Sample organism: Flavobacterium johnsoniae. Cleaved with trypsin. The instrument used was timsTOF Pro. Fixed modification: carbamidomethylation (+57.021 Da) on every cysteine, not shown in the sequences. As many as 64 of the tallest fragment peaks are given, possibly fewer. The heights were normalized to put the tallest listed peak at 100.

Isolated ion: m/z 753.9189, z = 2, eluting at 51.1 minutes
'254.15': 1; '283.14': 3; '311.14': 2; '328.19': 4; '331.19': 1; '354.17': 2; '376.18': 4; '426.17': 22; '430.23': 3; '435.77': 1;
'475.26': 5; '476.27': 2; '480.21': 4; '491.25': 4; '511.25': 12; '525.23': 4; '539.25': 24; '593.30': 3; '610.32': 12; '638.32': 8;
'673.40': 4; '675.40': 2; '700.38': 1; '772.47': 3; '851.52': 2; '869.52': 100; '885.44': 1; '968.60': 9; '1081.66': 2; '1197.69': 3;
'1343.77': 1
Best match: YFDLVPVGQLVTR
Estimated confidence: near certain
Next best: none close
Formula: C71H111N17O19 | Precursor error: -0.6 ppm | Precursor neutral mass: 1505.823 Da
Labelled peaks:
y6	673.40
y7	772.47
y8	869.52
y9	968.60
y10	1081.66
y12	1343.77
b2	311.14
b3	426.17
b4	539.25
b5	638.32
y8-H2O	851.52
a2	283.14
a4	511.25
a5	610.32
internal PVG	254.15
internal DLV	328.19